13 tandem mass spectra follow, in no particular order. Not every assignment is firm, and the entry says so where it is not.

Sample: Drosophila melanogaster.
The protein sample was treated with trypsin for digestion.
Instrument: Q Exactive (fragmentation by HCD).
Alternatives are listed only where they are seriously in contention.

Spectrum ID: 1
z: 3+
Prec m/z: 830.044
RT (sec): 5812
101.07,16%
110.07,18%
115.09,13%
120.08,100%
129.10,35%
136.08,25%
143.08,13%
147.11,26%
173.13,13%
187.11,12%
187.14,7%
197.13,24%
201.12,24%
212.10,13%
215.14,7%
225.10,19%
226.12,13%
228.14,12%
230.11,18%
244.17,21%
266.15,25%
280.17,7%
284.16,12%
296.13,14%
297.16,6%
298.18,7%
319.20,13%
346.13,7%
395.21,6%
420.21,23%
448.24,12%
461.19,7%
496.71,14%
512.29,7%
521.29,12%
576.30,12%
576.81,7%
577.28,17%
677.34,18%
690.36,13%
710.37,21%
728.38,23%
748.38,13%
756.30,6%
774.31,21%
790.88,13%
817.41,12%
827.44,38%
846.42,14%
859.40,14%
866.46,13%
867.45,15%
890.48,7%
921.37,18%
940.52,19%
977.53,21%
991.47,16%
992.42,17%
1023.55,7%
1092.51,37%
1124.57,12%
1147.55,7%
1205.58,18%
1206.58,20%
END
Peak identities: none made
Best match: no confident match

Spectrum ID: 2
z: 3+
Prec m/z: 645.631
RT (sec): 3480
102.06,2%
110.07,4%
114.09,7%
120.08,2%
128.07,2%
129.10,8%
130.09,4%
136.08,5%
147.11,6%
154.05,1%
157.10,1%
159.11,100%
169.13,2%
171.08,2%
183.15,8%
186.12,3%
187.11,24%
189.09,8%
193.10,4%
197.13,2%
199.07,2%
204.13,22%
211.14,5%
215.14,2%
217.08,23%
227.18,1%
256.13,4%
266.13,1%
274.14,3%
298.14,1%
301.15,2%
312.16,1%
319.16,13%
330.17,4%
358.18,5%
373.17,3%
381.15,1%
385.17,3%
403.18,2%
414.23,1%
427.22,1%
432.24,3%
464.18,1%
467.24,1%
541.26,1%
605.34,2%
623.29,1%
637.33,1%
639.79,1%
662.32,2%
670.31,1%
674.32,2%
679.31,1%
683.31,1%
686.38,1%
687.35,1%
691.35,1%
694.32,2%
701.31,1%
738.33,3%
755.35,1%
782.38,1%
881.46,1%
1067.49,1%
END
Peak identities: none made
Best match: unassigned

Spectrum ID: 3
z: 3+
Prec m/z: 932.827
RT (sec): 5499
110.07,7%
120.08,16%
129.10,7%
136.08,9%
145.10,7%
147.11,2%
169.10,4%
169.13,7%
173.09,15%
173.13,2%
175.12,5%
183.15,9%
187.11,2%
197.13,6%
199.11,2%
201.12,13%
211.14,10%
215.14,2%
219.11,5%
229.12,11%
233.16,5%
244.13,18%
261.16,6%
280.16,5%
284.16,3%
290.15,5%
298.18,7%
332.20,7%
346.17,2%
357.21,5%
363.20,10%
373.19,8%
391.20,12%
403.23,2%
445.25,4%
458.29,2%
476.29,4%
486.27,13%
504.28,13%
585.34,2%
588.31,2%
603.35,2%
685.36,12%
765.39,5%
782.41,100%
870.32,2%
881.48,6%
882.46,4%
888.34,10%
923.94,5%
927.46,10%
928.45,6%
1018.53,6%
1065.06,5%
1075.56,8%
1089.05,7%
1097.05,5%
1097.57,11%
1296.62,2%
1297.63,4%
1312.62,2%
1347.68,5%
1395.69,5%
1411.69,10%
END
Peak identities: none made
Best match: unassigned

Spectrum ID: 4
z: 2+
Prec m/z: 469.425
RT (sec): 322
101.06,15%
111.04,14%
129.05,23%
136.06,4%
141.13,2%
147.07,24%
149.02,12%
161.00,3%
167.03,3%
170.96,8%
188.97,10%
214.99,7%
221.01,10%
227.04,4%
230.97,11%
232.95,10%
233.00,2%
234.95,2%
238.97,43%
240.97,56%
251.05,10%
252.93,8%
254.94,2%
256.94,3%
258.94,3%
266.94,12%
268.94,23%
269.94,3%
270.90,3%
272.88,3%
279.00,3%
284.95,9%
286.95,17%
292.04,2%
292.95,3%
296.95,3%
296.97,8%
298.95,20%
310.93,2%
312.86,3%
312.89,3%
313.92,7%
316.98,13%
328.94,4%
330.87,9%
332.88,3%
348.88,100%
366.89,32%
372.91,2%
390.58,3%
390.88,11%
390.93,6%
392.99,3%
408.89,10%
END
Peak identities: none made
Best match: unassigned

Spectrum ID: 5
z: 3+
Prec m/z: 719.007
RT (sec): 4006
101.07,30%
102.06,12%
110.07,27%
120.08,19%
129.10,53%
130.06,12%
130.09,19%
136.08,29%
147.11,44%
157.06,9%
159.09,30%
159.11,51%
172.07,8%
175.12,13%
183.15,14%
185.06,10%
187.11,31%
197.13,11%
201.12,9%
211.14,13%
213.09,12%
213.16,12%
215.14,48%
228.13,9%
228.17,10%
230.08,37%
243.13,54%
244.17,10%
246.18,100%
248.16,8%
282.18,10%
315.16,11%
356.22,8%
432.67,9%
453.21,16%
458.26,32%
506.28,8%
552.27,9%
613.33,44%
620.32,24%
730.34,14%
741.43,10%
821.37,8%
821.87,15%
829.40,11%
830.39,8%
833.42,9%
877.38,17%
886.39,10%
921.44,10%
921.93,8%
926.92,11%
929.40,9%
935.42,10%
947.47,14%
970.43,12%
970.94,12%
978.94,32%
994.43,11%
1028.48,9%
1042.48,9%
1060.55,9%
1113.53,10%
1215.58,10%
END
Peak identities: none made
Best match: no reliable match

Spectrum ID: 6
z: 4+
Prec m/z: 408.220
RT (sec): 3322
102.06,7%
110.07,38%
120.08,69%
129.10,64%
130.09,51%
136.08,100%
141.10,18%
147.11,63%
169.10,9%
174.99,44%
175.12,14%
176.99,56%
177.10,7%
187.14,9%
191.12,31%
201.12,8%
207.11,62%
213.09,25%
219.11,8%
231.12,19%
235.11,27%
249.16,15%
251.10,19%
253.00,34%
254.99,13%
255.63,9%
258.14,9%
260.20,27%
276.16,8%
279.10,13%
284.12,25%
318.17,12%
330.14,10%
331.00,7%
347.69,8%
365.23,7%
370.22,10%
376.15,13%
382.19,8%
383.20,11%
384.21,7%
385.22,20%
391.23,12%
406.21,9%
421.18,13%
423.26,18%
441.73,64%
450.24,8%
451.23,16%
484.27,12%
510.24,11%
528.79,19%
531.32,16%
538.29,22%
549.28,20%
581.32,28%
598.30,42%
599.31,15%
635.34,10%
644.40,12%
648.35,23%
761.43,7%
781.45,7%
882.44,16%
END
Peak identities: none made
Best match: no reliable match

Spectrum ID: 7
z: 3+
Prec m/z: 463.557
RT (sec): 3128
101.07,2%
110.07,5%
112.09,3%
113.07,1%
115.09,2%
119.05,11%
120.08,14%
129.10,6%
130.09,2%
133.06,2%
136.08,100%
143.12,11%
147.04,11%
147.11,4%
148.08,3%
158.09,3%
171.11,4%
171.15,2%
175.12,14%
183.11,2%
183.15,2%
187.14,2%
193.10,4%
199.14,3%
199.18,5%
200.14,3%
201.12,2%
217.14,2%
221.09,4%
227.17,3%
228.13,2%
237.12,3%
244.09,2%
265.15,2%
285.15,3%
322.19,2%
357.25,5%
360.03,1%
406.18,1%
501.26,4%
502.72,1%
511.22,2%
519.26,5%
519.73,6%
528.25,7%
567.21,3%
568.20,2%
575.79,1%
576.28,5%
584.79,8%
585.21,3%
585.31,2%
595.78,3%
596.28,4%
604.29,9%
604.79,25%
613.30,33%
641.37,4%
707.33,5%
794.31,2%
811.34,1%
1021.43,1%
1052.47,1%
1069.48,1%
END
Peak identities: none made
Best match: not identified

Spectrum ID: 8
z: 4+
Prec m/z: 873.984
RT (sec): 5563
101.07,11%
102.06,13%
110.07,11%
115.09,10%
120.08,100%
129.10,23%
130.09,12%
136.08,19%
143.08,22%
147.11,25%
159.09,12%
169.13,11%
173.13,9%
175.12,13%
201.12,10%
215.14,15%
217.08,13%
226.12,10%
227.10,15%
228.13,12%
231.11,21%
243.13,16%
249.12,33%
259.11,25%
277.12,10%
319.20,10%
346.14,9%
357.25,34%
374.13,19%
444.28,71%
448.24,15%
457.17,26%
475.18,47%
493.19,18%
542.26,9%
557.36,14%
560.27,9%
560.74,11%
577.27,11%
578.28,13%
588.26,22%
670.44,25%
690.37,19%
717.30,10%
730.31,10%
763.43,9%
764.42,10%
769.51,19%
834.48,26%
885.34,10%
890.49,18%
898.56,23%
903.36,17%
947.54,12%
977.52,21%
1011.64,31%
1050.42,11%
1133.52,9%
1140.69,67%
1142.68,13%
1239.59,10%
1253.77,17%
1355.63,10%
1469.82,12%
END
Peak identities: none made
Best match: unknown

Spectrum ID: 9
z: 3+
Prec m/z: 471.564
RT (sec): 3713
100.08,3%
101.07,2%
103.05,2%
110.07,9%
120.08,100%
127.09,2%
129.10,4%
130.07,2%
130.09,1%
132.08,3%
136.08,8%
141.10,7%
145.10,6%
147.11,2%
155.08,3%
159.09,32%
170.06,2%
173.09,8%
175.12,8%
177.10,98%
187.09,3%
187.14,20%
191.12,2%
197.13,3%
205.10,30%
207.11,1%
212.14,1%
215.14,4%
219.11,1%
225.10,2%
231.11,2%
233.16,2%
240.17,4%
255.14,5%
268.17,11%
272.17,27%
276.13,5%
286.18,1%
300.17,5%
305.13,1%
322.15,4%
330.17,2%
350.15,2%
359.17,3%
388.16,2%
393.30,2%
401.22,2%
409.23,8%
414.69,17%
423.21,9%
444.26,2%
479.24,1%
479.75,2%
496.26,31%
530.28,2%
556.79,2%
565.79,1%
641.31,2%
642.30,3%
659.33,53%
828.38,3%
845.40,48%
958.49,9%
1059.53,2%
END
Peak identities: none made
Best match: unknown

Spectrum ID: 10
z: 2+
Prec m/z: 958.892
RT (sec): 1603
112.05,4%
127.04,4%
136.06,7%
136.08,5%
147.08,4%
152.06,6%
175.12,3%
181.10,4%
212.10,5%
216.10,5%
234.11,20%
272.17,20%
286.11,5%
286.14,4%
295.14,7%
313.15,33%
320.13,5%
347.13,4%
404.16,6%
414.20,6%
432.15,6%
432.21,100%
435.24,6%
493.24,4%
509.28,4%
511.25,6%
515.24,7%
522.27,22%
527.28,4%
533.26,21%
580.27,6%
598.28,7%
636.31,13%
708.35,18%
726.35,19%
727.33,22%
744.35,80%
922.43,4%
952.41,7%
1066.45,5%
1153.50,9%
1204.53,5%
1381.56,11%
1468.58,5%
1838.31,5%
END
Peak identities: none made
Best match: no peptide assigned

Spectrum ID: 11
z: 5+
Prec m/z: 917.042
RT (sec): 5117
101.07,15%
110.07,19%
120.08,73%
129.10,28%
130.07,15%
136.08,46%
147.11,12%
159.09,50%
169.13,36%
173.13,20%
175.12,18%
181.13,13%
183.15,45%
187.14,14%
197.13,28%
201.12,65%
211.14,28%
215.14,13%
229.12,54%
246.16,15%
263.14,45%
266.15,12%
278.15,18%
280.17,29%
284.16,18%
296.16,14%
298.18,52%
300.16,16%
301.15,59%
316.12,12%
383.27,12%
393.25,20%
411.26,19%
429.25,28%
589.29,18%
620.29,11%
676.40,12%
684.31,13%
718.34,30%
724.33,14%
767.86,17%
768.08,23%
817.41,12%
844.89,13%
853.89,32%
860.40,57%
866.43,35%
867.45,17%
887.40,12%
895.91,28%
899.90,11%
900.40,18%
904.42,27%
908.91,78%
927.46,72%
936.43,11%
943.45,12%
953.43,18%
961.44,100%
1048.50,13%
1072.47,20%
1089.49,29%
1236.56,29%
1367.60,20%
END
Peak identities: none made
Best match: not identified

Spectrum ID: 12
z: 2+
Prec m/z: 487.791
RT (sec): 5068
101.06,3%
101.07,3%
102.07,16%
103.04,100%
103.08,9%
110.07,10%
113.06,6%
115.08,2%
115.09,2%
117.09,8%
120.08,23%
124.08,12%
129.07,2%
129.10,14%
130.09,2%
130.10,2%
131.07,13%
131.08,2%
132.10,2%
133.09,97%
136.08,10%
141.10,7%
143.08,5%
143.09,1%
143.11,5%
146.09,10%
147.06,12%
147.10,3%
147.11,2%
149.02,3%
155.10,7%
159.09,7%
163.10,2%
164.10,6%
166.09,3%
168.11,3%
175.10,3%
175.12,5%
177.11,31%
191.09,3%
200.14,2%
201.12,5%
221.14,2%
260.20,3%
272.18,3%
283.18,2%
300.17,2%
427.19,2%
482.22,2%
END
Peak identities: none made
Best match: unidentified

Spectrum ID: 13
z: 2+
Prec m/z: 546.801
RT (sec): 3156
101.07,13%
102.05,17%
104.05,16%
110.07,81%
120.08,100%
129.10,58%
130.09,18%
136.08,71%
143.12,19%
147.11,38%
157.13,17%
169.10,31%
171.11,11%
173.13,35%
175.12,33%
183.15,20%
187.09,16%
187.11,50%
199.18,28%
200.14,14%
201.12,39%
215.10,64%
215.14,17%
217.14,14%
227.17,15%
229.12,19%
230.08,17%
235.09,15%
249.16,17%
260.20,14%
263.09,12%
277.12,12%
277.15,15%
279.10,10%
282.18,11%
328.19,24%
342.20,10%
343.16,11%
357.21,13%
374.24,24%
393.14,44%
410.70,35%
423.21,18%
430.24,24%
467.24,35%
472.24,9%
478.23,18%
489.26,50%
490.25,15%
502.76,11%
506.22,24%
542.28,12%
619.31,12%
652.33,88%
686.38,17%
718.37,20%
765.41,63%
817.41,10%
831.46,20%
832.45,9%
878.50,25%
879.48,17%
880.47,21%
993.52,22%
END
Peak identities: none made
Best match: no peptide assigned